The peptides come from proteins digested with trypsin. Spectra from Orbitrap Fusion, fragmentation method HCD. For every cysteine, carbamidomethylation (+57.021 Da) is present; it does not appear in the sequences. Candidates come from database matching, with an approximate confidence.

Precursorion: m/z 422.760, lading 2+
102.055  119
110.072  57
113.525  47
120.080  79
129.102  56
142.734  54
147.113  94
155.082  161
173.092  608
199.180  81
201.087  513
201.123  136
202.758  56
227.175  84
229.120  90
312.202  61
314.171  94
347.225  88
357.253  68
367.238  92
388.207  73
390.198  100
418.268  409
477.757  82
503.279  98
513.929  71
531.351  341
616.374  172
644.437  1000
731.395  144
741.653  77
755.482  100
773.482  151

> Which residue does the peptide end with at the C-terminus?
The residue is lysine (K).

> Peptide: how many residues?
8 residues in total.

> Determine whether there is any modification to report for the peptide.
No reportable modification.

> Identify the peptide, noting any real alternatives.
AELIASIK
Reliability: 0.99
Next best: none found

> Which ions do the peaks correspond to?
  644.437 y6
  173.092 a2
  201.087 b2
  418.268 y4
  531.351 y5
  773.482 y7
  201.123 y4-NH3^2+
  102.055 imm E
  147.113 y1
  314.171 b3
  347.225 y3
  227.175 int(LI)
  199.180 int(LI-CO)
  129.102 y1-H2O

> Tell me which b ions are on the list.
b2 and b3.

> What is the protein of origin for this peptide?
Orotate phosphoribosyltransferase (pyrE, A0A0D8FVG3), residues 13 to 20.